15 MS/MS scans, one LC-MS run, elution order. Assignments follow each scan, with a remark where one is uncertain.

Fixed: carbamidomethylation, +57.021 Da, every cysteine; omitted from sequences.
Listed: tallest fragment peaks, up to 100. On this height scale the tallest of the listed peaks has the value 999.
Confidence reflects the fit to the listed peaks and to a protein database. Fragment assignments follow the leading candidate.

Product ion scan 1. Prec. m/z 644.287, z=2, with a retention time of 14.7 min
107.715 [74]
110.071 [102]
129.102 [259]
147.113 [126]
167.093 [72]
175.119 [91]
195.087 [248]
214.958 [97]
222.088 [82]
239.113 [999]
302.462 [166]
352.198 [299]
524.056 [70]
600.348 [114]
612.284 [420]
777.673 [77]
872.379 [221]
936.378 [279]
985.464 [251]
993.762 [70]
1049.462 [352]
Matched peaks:
ion	m/z
y1	147.11
y8	936.38
y9	1049.46
b2	239.11
b3	352.20
y1-H2O	129.10
y8-CH4SO	872.38
y9-CH4SO	985.46
parent-CH4SO 2+	612.28
int GH-CO	167.09
int GH	195.09
Imm-H	110.07
Hits:
* THLGHEM[Oxidation]MGMK 0.35
* THLGHEMM[Oxidation]GMK 0.30
* THLGHEMMGM[Oxidation]K 0.25
Species: Nasonia vitripennis
Neutral mass: 1286.559 Da

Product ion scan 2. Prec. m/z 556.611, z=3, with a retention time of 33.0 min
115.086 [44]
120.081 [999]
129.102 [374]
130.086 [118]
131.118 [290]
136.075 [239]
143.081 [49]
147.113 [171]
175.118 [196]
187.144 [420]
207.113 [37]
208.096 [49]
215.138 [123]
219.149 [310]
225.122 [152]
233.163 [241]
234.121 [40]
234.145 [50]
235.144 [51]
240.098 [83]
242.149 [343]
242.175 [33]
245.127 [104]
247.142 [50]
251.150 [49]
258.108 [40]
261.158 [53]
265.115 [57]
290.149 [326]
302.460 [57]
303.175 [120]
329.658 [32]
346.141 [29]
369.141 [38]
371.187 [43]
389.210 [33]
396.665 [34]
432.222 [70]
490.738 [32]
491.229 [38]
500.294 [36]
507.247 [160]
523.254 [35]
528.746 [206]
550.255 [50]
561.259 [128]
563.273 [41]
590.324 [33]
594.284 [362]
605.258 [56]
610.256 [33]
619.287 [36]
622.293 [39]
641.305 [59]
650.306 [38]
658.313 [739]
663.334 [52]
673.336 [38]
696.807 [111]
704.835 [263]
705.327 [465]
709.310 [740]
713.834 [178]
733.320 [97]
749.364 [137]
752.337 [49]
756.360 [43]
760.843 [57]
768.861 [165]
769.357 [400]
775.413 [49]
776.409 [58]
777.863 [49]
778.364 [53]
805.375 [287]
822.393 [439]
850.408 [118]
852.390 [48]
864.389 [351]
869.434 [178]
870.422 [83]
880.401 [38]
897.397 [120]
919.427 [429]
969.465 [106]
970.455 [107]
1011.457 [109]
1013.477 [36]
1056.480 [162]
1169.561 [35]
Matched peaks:
ion	m/z
y1	175.12
y2	303.18
y3	432.22
y4	561.26
y5	658.31
y5 2+	329.66
y6	805.38
y7	919.43
y8	1056.48
y8 2+	528.75
y9	1169.56
y11 2+	713.83
y12 2+	777.86
b2	242.15
y3-NH3 2+	208.10
y11-H2O 2+	704.84
y11-NH3 2+	705.33
y12-H2O 2+	768.86
y12-NH3 2+	769.36
b2-NH3	225.12
int QE-H2O	240.10
int FP	245.13
int LH	251.15
int QE	258.11
Imm-F	120.08
y12 2+ iso1	778.36
Hits:
* IQQELHNFPEEQR 0.99
Calculated mass: 1666.8063 Da
Species: Nasonia vitripennis
Neutral mass: 1666.811 Da

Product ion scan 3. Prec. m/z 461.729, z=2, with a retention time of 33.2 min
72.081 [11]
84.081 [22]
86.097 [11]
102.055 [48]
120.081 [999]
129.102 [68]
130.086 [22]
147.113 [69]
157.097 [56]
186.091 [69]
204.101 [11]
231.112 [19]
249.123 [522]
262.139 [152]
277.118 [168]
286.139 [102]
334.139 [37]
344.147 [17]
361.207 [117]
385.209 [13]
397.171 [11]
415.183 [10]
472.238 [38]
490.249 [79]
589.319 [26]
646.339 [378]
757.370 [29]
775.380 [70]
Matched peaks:
ion	m/z
y1	147.11
y2	262.14
y3	361.21
y4	490.25
y5	589.32
y6	646.34
y7	775.38
b2	277.12
b3	334.14
y1-H2O	129.10
y1-NH3	130.09
y4-H2O	472.24
y7-H2O	757.37
a2	249.12
int GV	157.10
int EGV	286.14
int EVD	344.15
int GVEV	385.21
int EGVE	415.18
Imm-V	72.08
Imm-K-NH3	84.08
Imm-E	102.06
Imm-F	120.08
Hits:
* FEGVEVDK 0.99
Calculated mass: 921.4444 Da
Neutral mass: 921.443 Da

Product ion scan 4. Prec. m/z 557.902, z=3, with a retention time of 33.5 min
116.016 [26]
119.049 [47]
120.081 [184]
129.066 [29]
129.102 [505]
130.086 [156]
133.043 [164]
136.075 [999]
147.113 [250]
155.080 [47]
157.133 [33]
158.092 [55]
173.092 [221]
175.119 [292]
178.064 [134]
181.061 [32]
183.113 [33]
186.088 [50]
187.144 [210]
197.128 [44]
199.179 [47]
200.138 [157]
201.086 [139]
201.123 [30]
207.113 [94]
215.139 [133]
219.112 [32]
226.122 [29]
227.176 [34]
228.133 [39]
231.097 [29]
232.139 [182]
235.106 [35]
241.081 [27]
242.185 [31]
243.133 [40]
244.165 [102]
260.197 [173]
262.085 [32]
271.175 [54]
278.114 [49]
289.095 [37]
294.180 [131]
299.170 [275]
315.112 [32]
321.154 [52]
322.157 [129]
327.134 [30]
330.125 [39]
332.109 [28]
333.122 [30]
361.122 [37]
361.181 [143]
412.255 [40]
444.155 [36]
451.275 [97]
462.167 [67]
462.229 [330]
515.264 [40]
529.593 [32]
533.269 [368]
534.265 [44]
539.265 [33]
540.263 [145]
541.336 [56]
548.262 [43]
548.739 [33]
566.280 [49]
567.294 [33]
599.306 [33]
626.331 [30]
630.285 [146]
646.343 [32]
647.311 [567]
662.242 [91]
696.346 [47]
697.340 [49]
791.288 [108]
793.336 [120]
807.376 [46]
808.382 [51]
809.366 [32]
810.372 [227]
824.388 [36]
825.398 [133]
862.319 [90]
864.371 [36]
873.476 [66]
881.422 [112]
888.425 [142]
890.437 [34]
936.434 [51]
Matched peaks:
ion	m/z
y1	175.12
y2	232.14
y3	361.18
y4	462.23
y5	533.27
y6	647.31
y7	810.37
y8	881.42
b2	201.09
b3	361.12
b4	462.17
b6	662.24
b7	791.29
b8	862.32
y1-NH3	158.09
y5-H2O	515.26
y6-NH3	630.29
y7-NH3	793.34
y8-NH3	864.37
b4-H2O	444.16
a2	173.09
a3	333.12
int NA	186.09
int AY-CO	207.11
int TE	231.10
int AY	235.11
int CT	262.09
int YN	278.11
Imm-C(cam)	133.04
Imm-Y	136.08
Hits:
* AECTAEEAYNATEGR 0.99
Calculated mass: 1670.6842 Da
Neutral mass: 1670.684 Da

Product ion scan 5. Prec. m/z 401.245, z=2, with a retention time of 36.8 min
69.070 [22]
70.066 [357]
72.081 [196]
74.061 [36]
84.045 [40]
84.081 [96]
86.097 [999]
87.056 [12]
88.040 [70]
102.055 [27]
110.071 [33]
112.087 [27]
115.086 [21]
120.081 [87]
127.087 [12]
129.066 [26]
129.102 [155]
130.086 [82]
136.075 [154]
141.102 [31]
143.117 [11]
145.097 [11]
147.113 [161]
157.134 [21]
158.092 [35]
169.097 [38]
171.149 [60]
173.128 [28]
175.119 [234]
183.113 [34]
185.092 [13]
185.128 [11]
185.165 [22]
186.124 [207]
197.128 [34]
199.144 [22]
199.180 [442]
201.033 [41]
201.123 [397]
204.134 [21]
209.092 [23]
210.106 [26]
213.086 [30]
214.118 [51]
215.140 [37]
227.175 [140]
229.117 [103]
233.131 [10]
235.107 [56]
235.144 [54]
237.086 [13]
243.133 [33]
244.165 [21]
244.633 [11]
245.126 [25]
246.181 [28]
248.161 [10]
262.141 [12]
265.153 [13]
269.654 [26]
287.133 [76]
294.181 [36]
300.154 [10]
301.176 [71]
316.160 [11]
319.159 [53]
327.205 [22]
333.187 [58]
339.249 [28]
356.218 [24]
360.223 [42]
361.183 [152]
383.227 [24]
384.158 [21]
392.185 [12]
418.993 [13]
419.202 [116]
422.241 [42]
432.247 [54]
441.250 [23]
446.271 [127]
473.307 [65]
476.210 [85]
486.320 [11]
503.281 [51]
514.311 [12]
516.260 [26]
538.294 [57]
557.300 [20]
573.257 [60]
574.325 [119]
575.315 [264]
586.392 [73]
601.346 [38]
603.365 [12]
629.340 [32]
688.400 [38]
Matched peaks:
ion	m/z
y1	175.12
y3	333.19
y4	446.27
y5	575.32
y6	688.40
b2	227.18
b3	356.22
y1-NH3	158.09
y2-NH3	245.13
y3-NH3	316.16
y5-H2O	557.30
a2	199.18
Imm-E-H2O	84.05
Imm-L/I	86.10
Imm-E	102.06
Imm-R-NH3	112.09
Hits:
* ILEIASR 0.95
Calculated mass: 800.4756 Da
Neutral mass: 800.475 Da
Probable co-eluting peptide: NVILGGVK, 2+, precursor 400.26. Ions: y1 147.11, b2 214.12, y2 246.18, b3 327.21, y4 360.22, y5 473.31, y6 586.39

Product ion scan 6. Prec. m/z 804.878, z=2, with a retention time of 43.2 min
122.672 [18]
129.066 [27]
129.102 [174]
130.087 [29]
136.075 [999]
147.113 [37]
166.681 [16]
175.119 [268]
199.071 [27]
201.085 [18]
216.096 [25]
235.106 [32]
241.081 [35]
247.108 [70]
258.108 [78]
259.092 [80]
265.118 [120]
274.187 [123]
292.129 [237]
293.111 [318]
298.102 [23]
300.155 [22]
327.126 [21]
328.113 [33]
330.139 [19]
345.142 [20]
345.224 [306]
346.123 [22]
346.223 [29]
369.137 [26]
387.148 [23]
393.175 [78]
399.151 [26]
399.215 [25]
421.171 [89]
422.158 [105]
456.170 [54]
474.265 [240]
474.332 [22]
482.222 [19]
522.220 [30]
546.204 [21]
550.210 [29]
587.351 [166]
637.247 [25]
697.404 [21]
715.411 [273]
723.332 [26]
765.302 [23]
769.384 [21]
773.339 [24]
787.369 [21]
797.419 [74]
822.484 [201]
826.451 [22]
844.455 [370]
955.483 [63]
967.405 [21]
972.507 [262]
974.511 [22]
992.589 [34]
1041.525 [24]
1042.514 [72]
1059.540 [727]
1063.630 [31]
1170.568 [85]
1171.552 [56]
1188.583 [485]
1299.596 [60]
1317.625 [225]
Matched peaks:
ion	m/z
y1	175.12
y2	274.19
y3	345.22
y4	474.27
y5	587.35
y6	715.41
y7	844.46
y8	972.51
y9	1059.54
y10	1188.58
y11	1317.63
b2	129.07
b3	292.13
b4	421.17
b5	550.21
b6	637.25
b7	765.30
y6-H2O	697.40
y8-NH3	955.48
y9-H2O	1041.53
y9-NH3	1042.51
y10-H2O	1170.57
y10-NH3	1171.55
a4	393.18
a5	522.22
int EA	201.09
int SQ	216.10
int AY	235.11
int EE-H2O	241.08
int QE	258.11
int EE	259.09
int YE-CO	265.12
int YE	293.11
int EAV	300.16
int EES-H2O	328.11
int ESQ	345.14
int EES	346.12
int YEE	422.16
Imm-Y	136.08
Hits:
* GAYEESQEQLEAVR 0.99
Calculated mass: 1607.7427 Da
Neutral mass: 1607.741 Da

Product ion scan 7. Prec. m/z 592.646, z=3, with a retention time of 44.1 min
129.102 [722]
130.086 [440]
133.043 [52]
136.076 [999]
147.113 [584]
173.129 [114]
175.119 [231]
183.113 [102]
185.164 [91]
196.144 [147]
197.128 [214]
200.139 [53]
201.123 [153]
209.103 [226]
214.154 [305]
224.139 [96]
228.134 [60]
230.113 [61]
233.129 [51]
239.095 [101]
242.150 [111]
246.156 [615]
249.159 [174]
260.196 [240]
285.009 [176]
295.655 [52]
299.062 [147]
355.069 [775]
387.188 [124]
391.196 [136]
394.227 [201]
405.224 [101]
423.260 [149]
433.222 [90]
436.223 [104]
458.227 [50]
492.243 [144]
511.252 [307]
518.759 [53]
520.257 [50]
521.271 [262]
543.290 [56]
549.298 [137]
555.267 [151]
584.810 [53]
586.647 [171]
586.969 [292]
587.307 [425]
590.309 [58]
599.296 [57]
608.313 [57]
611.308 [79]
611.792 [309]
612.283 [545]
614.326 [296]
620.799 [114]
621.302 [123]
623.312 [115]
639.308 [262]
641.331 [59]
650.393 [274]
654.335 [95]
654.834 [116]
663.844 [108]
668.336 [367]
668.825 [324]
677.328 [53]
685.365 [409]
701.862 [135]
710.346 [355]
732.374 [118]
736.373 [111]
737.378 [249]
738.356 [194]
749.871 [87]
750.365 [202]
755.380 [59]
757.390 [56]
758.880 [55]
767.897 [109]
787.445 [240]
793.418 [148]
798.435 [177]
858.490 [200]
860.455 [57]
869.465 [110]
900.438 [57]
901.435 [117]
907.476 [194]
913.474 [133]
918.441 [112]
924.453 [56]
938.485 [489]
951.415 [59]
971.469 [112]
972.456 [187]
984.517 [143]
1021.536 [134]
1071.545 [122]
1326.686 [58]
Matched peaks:
ion	m/z
y1	147.11
y2	260.20
y3	423.26
y5	650.39
y6	787.45
y6 2+	394.23
y7	858.49
y8	1021.54
y9 2+	584.81
y11	1326.69
y11 2+	663.84
y12 2+	732.37
y13 2+	767.90
b2	242.15
b6	608.31
b7	755.38
b8	918.44
b11 2+	620.80
b12 2+	677.33
b13 2+	758.88
y1-H2O	129.10
y1-NH3	130.09
y11-H2O 2+	654.83
b2-H2O	224.14
b4-NH3	433.22
b5-NH3	520.26
b6-H2O	590.31
b6-H2O 2+	295.66
b7-H2O	737.38
b7-NH3	738.36
b8-H2O	900.44
b8-NH3	901.44
b9-H2O	971.47
b9-NH3	972.46
b10-NH3 2+	555.27
b11-H2O 2+	611.79
b11-NH3 2+	612.28
b12-H2O 2+	668.34
b12-NH3 2+	668.83
b13-H2O 2+	749.87
b13-NH3 2+	750.37
a2	214.15
parent-H2O 3+	586.65
parent-NH3 3+	586.97
int NI-CO	200.14
int AH	209.10
int NI	228.13
int NIY	391.20
Imm-Y	136.08
parent-NH3 3+ iso1	587.31
b11 2+ iso1	621.30
Hits:
* QLAHSAFYAHNIYLK 0.99
Calculated mass: 1774.9155 Da
Neutral mass: 1774.916 Da

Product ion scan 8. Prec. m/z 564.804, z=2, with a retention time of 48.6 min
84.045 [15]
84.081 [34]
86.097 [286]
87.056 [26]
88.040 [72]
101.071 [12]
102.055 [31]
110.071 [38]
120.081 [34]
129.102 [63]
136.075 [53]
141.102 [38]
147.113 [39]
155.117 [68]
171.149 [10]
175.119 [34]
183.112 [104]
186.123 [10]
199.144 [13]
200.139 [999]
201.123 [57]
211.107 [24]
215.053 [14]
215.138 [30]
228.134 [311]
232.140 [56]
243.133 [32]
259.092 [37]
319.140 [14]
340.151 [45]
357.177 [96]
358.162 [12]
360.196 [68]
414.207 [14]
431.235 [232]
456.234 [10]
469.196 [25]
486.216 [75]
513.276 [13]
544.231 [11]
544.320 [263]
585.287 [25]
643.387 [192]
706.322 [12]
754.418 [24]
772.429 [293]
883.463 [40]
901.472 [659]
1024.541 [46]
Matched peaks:
ion	m/z
y1	175.12
y2	232.14
y3	360.20
y4	431.24
y5	544.32
y6	643.39
y7	772.43
y8	901.47
b2	228.13
b3	357.18
b4	486.22
b5	585.29
y4-NH3	414.21
y7-H2O	754.42
y8-H2O	883.46
b2-NH3	211.11
b3-NH3	340.15
b4-NH3	469.20
a1	87.06
a2	200.14
int IE-CO	215.14
int IE	243.13
int EE	259.09
int EEV	358.16
Imm-E-H2O	84.05
Imm-L/I	86.10
Imm-Q	101.07
Imm-E	102.06
Hits:
* NIEEVIAQGR 0.99
Calculated mass: 1127.5935 Da
Species: Nasonia vitripennis
Neutral mass: 1127.593 Da

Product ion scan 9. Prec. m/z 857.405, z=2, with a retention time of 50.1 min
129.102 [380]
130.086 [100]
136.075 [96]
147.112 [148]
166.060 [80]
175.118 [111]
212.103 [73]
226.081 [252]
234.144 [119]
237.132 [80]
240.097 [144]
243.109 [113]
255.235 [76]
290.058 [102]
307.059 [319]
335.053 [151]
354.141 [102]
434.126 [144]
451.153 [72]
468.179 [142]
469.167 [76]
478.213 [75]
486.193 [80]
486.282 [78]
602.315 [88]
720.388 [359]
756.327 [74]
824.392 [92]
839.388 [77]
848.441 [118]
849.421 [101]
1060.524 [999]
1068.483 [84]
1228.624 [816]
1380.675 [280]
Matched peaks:
ion	m/z
y1	147.11
y2	234.14
y6	720.39
y7	848.44
y9	1060.52
y11	1228.62
b4	486.19
y1-H2O	129.10
y1-NH3	130.09
b2-H2O	226.08
b3-H2O	354.14
b4-H2O	468.18
b4-NH3	469.17
int NP	212.10
int NQ	243.11
Hits:
* ENQNPAPDQPFELSK 0.90
Calculated mass: 1712.8006 Da
Species: Nasonia vitripennis
Neutral mass: 1712.795 Da

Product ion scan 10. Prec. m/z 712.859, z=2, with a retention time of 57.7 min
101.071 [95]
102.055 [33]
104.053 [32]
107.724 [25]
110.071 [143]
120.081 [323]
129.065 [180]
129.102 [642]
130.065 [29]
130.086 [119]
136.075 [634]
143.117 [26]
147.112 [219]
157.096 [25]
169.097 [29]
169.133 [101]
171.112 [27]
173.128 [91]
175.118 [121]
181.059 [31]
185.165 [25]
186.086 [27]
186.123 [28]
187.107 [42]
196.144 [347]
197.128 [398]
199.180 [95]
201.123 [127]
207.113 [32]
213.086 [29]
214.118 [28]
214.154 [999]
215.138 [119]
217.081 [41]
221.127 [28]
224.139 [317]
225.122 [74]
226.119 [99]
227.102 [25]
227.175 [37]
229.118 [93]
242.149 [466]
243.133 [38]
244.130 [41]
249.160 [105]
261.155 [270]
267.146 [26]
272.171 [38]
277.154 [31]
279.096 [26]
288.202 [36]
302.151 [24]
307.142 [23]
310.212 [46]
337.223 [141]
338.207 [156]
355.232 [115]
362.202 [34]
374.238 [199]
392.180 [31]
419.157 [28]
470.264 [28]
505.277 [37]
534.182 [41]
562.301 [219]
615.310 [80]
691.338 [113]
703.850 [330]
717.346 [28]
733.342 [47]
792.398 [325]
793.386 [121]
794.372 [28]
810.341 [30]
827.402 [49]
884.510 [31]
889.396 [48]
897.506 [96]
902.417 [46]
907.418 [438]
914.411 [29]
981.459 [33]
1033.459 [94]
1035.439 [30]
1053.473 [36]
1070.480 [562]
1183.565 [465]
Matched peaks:
ion	m/z
y1	147.11
y2	261.16
y3	374.24
y4	505.28
y5	562.30
y6	691.34
y8	907.42
y9	1070.48
y10	1183.57
b2	242.15
b3	355.23
y1-H2O	129.10
y1-NH3	130.09
y2-NH3	244.13
b2-H2O	224.14
b2-NH3	225.12
b3-H2O	337.22
b3-NH3	338.21
b5-H2O	615.31
b6-NH3	717.35
b8-H2O	902.42
b9-H2O	1033.46
a1	101.07
a2	214.15
parent-H2O 2+	703.85
int II-CO	199.18
int DT	217.08
int II	227.18
int IY-CO	249.16
int IY	277.15
int YD	279.10
int GML	302.15
int IYD	392.18
int TEGM	419.16
Imm-E	102.06
Imm-M	104.05
Imm-Y	136.08
Hits:
* QIIYDTEGMLNK 0.99
Calculated mass: 1423.7017 Da
Neutral mass: 1423.703 Da

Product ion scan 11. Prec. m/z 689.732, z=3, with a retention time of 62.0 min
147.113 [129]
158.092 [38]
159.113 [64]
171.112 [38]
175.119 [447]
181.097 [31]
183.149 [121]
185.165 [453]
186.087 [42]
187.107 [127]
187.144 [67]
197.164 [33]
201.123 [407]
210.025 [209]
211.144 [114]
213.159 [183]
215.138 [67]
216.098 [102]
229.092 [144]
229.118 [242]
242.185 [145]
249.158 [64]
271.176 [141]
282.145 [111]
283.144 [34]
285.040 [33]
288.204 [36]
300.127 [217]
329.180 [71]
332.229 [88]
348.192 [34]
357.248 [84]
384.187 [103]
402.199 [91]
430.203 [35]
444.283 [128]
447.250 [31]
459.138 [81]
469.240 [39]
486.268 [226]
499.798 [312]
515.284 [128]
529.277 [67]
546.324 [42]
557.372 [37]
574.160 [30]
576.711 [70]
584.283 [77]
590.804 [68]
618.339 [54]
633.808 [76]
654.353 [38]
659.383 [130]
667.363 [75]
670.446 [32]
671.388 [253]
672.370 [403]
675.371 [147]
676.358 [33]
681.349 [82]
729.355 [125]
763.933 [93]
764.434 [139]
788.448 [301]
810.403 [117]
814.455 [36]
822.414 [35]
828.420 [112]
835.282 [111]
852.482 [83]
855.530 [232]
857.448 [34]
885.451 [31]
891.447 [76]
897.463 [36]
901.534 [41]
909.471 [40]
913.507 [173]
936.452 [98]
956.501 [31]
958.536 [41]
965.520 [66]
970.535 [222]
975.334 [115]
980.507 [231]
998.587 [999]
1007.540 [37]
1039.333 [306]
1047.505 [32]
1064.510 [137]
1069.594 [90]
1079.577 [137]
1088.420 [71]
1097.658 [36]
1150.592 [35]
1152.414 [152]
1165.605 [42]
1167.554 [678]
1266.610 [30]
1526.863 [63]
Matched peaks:
ion	m/z
y1	147.11
y3	332.23
y5	546.32
y6	675.37
y7	788.45
y8	901.53
y9	998.59
y9 2+	499.80
y10	1097.66
y14	1526.86
y14 2+	763.93
y15 2+	814.46
y17 2+	913.51
b2	242.19
b9	970.54
b10	1069.59
y6-H2O 2+	329.18
int PFGQV	529.28
int PILEVD	667.36
y14 2+ iso1	764.43
Hits:
* IKPTTPFGQVPILEVDGKK 0.99
Calculated mass: 2066.1776 Da
Neutral mass: 2066.174 Da

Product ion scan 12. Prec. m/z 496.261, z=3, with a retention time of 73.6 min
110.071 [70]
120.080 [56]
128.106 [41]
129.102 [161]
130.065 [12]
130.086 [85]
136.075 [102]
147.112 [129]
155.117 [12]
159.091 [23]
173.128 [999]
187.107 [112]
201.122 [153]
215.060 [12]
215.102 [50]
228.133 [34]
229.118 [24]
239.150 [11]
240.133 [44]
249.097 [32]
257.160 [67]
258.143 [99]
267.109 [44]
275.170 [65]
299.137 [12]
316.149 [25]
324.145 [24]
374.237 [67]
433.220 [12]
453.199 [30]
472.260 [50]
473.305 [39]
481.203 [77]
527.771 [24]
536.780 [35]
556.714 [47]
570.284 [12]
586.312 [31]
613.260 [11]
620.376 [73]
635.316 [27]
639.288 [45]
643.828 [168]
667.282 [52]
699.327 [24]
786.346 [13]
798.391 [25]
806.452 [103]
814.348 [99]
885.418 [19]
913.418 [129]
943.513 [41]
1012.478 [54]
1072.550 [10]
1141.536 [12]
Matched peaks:
ion	m/z
y1	147.11
y2	275.17
y3	374.24
y4	473.31
y5	620.38
y6	806.45
y7	943.51
y7 2+	472.26
y8	1072.55
y8 2+	536.78
y9 2+	586.31
y10 2+	643.83
b2	201.12
b3	316.15
y1-H2O	129.10
y1-NH3	130.09
y2-H2O	257.16
y2-NH3	258.14
y8-H2O 2+	527.77
y10-NH3 2+	635.32
a2	173.13
int DV-CO	187.11
int DV	215.10
int VQ	228.13
int LD	229.12
int EH-H2O	249.10
int EH	267.11
int HW	324.15
int WFV	433.22
int DVEH	481.20
Imm-H	110.07
Imm-F	120.08
Imm-W	159.09
Hits:
* SLDVEHWFVVQK 0.99
Calculated mass: 1485.7616 Da
Species: Nasonia vitripennis
Neutral mass: 1485.761 Da

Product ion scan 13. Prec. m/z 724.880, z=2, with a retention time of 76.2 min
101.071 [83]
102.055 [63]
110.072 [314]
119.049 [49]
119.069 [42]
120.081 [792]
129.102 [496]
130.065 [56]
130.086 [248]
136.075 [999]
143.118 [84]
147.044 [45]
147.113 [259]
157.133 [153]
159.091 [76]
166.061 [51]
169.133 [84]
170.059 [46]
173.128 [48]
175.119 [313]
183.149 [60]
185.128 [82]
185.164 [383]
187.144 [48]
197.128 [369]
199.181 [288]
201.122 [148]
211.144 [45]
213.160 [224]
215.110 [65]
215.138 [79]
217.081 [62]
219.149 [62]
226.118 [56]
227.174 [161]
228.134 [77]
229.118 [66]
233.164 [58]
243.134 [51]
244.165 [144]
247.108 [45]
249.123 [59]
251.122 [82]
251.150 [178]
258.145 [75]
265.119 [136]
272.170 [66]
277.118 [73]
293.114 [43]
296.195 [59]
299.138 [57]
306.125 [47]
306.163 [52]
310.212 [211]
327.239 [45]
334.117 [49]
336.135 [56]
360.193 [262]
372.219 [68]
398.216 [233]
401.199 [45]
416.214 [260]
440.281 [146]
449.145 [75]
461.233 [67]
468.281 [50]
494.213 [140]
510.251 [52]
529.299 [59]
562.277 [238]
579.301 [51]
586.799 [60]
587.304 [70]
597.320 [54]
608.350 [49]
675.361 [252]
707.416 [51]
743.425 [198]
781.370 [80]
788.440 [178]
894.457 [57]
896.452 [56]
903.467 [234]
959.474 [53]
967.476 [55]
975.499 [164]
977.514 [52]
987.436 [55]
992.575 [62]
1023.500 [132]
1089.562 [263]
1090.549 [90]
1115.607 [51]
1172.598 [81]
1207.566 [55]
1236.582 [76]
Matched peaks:
ion	m/z
y1	147.11
y4	461.23
y5	562.28
y6	675.36
y7	788.44
y8	903.47
y9	1089.56
y10	1236.58
b2	213.16
b3	360.19
y1-H2O	129.10
y1-NH3	130.09
y2-H2O	258.15
b3-CH4SO	296.20
a2	185.16
int M[Oxidation]WD	449.15
Imm-Q	101.07
Imm-E	102.06
Imm-W	159.09
Hits:
* LVM[Oxidation]WDILTGQEK 0.90
Calculated mass: 1447.7381 Da
Species: Nasonia vitripennis
Neutral mass: 1447.745 Da

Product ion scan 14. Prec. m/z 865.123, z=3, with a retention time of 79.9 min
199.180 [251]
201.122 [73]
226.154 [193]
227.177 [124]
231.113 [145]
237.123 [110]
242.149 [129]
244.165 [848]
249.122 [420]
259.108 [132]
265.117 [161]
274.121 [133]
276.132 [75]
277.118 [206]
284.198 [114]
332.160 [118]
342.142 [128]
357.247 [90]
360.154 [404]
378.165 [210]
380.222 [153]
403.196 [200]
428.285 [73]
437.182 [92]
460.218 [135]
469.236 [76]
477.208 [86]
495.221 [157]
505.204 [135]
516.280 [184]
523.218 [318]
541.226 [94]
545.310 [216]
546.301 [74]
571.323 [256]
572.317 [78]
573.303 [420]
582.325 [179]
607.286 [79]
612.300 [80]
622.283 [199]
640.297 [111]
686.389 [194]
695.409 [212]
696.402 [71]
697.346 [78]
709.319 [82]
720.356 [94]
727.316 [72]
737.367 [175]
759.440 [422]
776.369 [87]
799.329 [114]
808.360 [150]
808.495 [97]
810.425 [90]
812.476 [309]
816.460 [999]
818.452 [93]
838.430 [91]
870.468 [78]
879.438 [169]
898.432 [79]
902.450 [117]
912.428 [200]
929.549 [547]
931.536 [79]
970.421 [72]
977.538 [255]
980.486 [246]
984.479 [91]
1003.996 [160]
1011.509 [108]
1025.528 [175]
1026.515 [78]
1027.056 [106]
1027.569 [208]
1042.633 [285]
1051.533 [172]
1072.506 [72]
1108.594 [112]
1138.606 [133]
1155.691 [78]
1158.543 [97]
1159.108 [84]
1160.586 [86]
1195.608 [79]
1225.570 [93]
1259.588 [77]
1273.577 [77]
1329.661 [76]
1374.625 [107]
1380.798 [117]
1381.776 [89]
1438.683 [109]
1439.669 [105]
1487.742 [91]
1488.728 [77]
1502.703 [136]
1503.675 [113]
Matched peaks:
ion	m/z
y2	244.17
y3	357.25
y4	428.29
y7	759.44
y7 2+	380.22
y8	816.46
y9	929.55
y10	1042.63
y11	1155.69
y15 2+	812.48
y18 2+	977.54
y19 2+	1027.06
y20 2+	1108.59
y21 2+	1159.11
b2	277.12
b3	378.17
b4	541.23
b5	640.30
b6	727.32
b8	970.42
b13 2+	776.37
y2-H2O	226.15
y13-H2O	1380.80
y13-NH3	1381.78
b2-H2O	259.11
b3-H2O	360.15
b4-H2O	523.22
b5-H2O	622.28
b6-H2O	709.32
a2	249.12
a5	612.30
int LL-CO	199.18
int LL	227.18
int TY-CO	237.12
int QL	242.15
int TY	265.12
int LLG	284.20
int PAY	332.16
int PAYA	403.20
int QDPK	469.24
int PAYAI	516.28
int PKDQL	582.33
int PKDQLL	695.41
Hits:
* EFTYVSQDPKDQLLLGPAYAIPK 0.99
Calculated mass: 2592.3476 Da
Species: Nasonia vitripennis
Neutral mass: 2592.347 Da

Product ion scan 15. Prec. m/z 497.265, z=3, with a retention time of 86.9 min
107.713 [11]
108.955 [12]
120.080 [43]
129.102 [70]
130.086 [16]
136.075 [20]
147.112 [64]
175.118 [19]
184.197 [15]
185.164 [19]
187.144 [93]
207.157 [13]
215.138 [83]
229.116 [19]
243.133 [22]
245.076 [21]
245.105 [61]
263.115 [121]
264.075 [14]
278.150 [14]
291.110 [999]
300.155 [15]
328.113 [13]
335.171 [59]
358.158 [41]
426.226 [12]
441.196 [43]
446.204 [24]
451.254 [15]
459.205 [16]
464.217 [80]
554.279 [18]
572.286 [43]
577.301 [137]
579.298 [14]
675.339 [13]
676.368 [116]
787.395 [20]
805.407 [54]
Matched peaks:
ion	m/z
y1	147.11
y2	278.15
y3	335.17
y4	464.22
y5	577.30
y6	676.37
y7	805.41
b2	215.14
b5	572.29
y1-H2O	129.10
y1-NH3	130.09
y4-H2O	446.20
y7-H2O	787.40
b5-H2O	554.28
a2	187.14
int IEG	300.16
int IDE	358.16
Hits:
* TLIDELEVIEGMK 0.99
Calculated mass: 1488.7745 Da
Species: Nasonia vitripennis
Neutral mass: 1488.773 Da

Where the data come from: Species sampled: Nasonia vitripennis. Digestion of the proteins employed trypsin. For these measurements the instrument was Q Exactive HF.